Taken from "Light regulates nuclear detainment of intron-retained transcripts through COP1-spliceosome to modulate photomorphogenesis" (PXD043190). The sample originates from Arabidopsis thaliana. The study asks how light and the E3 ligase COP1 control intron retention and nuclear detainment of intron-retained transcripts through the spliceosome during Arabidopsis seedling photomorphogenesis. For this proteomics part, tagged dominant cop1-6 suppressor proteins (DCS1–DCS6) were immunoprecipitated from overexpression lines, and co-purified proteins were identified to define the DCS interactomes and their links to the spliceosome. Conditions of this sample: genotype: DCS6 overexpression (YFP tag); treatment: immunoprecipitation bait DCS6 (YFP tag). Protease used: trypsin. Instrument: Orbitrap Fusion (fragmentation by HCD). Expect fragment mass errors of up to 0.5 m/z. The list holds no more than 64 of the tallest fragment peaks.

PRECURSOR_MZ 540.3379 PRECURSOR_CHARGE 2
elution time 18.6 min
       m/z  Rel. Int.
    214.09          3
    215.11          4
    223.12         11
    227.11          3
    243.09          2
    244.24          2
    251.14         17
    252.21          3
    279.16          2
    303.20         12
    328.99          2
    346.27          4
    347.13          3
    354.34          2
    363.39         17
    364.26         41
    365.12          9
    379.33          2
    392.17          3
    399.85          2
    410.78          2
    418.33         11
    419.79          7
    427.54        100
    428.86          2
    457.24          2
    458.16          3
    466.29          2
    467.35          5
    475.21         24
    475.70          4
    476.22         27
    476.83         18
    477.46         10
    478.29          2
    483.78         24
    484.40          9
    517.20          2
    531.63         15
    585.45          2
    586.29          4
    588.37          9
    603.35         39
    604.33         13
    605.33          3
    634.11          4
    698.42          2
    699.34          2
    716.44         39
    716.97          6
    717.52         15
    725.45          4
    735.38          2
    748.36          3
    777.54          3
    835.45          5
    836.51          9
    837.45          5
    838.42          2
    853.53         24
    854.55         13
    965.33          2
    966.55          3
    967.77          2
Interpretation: ILHLKGDRK
Probability: 99%
Formula: C48H86N16O12 | Share of listed intensity explained: 66% | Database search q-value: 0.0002 | Order not shown by the fragments: R8-K9
Peaks accounted for: b2 = 227.11, y2 = 303.20, b3-H2O = 346.27, b3 = 364.26, b3 isotope = 365.12, y3 = 418.33, y7 2+ = 427.54, y4-H2O = 457.24, y4 = 475.21, y8 2+ = 483.78, precursor-H2O 2+ = 531.63, y5-NH3 = 586.29, b5-NH3 = 588.37, y5 = 603.35, y5 isotope = 604.33, y6-H2O = 698.42, y6-NH3 = 699.34, y6 = 716.44, b7 = 777.54, y7-H2O = 835.45, y7-NH3 = 836.51, y7-NH3 isotope = 837.45, y7 = 853.53, y7 isotope = 854.55, y8 = 966.55